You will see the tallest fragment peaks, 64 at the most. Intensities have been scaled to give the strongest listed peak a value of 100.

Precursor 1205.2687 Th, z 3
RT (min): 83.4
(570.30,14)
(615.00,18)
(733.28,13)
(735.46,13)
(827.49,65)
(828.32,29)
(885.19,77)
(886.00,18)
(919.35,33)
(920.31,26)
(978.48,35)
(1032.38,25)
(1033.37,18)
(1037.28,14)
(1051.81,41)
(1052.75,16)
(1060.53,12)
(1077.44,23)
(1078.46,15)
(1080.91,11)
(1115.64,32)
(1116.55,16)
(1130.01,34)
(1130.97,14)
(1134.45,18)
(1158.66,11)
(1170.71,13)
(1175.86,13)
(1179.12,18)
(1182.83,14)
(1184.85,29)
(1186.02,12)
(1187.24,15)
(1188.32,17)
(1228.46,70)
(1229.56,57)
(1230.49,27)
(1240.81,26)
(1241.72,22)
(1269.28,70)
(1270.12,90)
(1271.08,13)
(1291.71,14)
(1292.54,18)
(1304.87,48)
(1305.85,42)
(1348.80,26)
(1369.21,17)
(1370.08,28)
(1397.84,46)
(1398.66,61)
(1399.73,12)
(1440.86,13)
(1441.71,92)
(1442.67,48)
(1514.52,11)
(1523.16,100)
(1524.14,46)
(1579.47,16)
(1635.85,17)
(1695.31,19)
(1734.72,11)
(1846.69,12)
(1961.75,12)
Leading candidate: LITELYSGEAGSYQFWDPSKLPVLGEC(cam)NIGAAK
Assignment confidence: firm, 99%
Modified residues: carbamidomethylation on C27
Calculated monoisotopic mass: 3612.7810 Da
Error: +0.9 ppm
Explained intensity: 54%
Cleavages seen: 18 of 32
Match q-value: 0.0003
Neutral mass: 3612.784 Da
Labelled peaks:
m/z 570.30: b5
m/z 615.00: y12^2+
m/z 733.28: y7 or b6
m/z 735.46: y14^2+
m/z 827.49: y16^2+
m/z 885.19: y17^2+
m/z 919.35: y9
m/z 978.48: y18^2+
m/z 1032.38: y10
m/z 1033.37: y10 13C
m/z 1051.81: y19^2+
m/z 1077.44: b10
m/z 1078.46: b10 13C
m/z 1115.64: y20^2+
m/z 1130.01: y31^3+
m/z 1134.45: b11
m/z 1184.85: b21-H2O^2+
m/z 1188.32: y21-H2O^2+
m/z 1228.46: y12
m/z 1229.56: y12 13C
m/z 1240.81: y22^2+
m/z 1269.28: y23^2+
m/z 1291.71: b23^2+
m/z 1304.87: y24^2+
m/z 1369.21: y25^2+
m/z 1397.84: y26^2+
m/z 1523.16: y28^2+
m/z 1579.47: y29^2+
m/z 1734.72: b32^2+

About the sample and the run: Proteolysis was carried out with trypsin. The fragments were produced by CID. Fragments were measured at unit resolution, so match them within 0.5 m/z.